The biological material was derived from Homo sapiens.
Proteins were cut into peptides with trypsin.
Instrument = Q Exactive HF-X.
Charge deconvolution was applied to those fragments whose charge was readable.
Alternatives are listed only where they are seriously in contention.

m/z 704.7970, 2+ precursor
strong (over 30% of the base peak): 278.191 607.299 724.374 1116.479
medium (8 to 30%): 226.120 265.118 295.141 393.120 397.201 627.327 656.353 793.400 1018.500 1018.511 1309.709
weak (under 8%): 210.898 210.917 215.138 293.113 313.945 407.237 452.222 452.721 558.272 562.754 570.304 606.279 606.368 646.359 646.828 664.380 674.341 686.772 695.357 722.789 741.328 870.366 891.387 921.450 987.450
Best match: YEPQS(+79.97)PGYEPR(+6.02)
Match probability: 99%
Molecular formula: C53[13C]6H84N15O23P; Theoretical neutral mass: 1407.5803 Da; Error: -0.6 ppm; Bonds covered: 7 of 10
Labelled peaks: 278.191 (y2 +PR(+6.02)), 407.237 (y3 +E), 570.304 (y4 +Y), 627.327 (y5 +G), 724.374 (y6 +P), 891.387 (y7 +S(+79.97)), 1116.479 (y9 +PQ), 293.113 (b2 +YE), 793.400 (y7-H3PO4), 397.201 (y7-H3PO4++), 921.450 (y8-H3PO4), 1018.500 (y9-H3PO4), 741.328 (b7-H3PO4), 265.118 (a2), 226.120 (int. PQ), 393.120 (int. PQS(+79.97))